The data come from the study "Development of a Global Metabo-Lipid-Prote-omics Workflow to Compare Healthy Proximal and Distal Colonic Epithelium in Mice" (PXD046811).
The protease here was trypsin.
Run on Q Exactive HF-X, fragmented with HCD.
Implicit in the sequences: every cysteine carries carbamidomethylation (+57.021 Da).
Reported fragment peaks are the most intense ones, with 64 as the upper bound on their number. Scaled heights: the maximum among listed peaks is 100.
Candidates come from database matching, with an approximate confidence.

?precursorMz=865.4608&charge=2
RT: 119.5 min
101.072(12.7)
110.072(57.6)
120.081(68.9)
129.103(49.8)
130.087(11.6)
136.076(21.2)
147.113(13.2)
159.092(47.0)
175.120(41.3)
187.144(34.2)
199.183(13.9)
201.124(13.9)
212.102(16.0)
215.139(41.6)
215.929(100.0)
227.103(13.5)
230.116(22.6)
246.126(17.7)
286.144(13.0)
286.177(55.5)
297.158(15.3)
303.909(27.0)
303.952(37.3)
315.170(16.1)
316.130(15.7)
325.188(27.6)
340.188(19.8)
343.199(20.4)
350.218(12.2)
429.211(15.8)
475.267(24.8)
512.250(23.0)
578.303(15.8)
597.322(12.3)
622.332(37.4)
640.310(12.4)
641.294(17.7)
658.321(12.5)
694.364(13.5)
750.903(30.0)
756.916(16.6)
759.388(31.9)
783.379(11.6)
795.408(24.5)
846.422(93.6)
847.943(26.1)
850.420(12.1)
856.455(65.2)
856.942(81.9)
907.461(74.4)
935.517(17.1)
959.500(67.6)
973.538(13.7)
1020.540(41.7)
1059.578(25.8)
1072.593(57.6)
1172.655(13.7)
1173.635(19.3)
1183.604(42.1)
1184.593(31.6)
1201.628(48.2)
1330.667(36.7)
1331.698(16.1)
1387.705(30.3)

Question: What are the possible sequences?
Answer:
#1 QTLWELLSHFAQTR 90%

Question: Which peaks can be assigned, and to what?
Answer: 101.072 -> a1; 110.072 -> H immonium; 120.081 -> F immonium; 159.092 -> W immonium; 175.120 -> y1; 187.144 -> internal TL-CO; 201.124 -> internal LS; 212.102 -> b2-H2O; 215.139 -> internal TL; 230.116 -> b2; 316.130 -> internal WE; 325.188 -> b3-H2O; 343.199 -> b3; 475.267 -> y4; 512.250 -> b4-NH3; 622.332 -> y5; 640.310 -> b5-H2O; 641.294 -> b5-NH3; 658.321 -> b5; 694.364 -> y11^2+; 750.903 -> y12^2+; 759.388 -> y6; 846.422 -> y7; 856.455 -> p-H2O^2+; 856.942 -> p-NH3^2+; 959.500 -> y8; 1072.593 -> y9; 1183.604 -> y10-H2O; 1184.593 -> y10-NH3; 1201.628 -> y10; 1387.705 -> y11